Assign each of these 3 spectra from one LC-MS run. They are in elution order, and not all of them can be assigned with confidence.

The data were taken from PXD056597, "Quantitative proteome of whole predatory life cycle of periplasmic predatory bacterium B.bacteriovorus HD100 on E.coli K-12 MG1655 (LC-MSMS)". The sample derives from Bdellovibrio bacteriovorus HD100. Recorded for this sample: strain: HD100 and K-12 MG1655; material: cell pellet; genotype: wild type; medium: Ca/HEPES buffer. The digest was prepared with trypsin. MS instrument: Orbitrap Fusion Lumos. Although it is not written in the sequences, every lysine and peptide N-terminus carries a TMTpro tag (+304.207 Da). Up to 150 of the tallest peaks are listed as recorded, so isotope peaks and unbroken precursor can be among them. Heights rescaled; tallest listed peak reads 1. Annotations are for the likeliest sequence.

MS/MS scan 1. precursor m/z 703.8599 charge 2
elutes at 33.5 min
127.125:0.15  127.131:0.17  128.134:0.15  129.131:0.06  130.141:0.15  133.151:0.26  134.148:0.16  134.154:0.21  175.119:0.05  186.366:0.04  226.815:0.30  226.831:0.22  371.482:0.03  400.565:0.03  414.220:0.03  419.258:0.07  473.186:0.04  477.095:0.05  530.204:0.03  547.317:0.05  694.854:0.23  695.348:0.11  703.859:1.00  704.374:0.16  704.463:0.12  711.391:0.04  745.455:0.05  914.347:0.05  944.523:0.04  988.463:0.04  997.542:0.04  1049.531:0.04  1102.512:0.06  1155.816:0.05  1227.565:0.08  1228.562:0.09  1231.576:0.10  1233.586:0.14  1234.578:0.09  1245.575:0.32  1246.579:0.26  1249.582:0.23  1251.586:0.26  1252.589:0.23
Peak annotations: none
Putative peptide: unassigned

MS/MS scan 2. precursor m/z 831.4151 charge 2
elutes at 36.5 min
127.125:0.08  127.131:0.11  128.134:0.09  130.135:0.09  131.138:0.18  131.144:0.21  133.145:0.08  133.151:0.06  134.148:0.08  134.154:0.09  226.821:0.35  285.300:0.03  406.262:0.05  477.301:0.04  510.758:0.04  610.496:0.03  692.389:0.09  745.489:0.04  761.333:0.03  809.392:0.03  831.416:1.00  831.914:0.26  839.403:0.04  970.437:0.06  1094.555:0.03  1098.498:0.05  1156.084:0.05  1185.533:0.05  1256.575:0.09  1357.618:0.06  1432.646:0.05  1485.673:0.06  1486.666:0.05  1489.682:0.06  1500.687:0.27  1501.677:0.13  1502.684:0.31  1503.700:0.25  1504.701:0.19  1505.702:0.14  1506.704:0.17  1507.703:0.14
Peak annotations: precursor++ (831.416), precursor++ 13C (831.914), tag reporter (131.144), tag reporter (131.138), tag reporter (127.131), b_4 (692.389), y_11 (1256.575), tag reporter (128.134), tag reporter (130.135), tag reporter (134.154), tag reporter (133.145), tag reporter (127.125), tag reporter (134.148), tag reporter (133.151), y_8 (970.437), y_9 (1098.498), b_1 (406.262), y_10 (1185.533), y_7 (839.403), b_2 (477.301)
Putative peptide: TASQMNTNATYR
Reliability: good, 90%
Precursor error: -0.4 ppm
Matched intensity: 53%
Protein: Lipoprotein (Bd0193, Q6MR99)

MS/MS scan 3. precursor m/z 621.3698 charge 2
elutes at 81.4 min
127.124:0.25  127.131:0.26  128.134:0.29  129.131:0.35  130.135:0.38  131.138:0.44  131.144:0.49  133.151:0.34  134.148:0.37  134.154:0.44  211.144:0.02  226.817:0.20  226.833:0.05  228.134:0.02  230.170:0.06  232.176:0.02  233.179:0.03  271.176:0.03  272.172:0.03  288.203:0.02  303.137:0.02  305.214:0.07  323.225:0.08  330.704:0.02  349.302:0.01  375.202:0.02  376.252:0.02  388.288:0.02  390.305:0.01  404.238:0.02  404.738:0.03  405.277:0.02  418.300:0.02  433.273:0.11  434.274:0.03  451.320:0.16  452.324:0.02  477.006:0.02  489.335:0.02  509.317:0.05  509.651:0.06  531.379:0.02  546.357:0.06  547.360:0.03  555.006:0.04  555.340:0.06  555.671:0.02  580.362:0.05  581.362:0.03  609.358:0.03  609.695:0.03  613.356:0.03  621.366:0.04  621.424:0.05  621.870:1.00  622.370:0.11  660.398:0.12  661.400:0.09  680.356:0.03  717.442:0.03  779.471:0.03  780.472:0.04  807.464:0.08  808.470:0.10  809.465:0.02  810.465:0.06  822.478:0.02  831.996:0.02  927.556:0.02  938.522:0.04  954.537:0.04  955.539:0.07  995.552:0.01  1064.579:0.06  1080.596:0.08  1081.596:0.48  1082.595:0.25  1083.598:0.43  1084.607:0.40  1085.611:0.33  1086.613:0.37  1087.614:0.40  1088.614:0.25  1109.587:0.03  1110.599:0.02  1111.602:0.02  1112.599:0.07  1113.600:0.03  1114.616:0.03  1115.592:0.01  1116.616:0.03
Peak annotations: tag reporter (131.144), tag reporter (134.154), tag reporter (131.138), tag reporter (130.135), tag reporter (134.148), tag reporter (129.131), tag reporter (133.151), tag reporter (128.134), tag reporter (127.131), tag reporter (127.124), b_3 (660.398), b_1 (433.273), b_3 13C (661.400), b_4 (807.464), tag ion (305.214), b_2 (546.357), precursor++ (621.366), b_5 (954.537), a_4 (779.471), y_2-NH3 (271.176), b_2 13C (547.360), b_1 13C (434.274), y_2 (288.203), a_1 (405.277)
Putative peptide: QLNFFLR
Reliability: tentative, 45%